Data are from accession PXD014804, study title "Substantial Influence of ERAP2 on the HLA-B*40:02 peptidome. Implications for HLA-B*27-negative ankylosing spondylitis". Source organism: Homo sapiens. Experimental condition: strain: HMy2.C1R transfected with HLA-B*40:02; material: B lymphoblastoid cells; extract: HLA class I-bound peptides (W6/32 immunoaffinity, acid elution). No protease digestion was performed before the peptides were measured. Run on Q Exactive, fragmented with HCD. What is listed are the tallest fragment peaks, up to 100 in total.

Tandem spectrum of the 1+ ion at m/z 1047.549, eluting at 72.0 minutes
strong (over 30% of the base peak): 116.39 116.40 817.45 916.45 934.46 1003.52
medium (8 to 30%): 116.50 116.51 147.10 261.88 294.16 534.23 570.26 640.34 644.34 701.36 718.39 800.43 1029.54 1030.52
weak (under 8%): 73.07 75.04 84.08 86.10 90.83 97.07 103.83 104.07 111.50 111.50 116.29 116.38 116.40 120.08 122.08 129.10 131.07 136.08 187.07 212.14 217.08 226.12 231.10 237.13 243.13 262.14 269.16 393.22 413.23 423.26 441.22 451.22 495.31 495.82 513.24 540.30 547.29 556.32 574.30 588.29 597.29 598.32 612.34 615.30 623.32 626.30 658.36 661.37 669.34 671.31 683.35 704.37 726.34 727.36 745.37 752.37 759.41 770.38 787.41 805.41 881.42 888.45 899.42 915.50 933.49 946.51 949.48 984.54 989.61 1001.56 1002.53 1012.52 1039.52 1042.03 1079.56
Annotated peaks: 661.37 y5, 718.39 y6 +G, 817.45 y7 +V, 946.51 y8 +E, 231.10 b2 +TE, 640.34 b6, 787.41 b7 +F, 916.45 b8 +E, 243.13 y2-H2O, 547.29 y4-NH3, 644.34 y5-NH3, 701.36 y6-NH3, 800.43 y7-NH3, 623.32 b6-NH3, 770.38 b7-NH3, 899.42 b8-NH3, 612.34 a6, 888.45 a8, 1029.54 precursor-H2O, 1030.52 precursor-NH3, 86.10 L/I immonium, 120.08 F immonium
ID: TEVGPRFEL [99%]
PTMs: none | Monoisotopic mass: 1046.5397 Da | Matched intensity: 36% | Bond coverage: 7 of 8 | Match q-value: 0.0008 | Protein match: U3 small nucleolar ribonucleoprotein protein IMP4 (IMP4, Q96G21) | Protein positions: 245-253 | Taxon: Homo sapiens | Measured neutral mass: 1046.542 Da | Residues the ladder does not order: P5-R6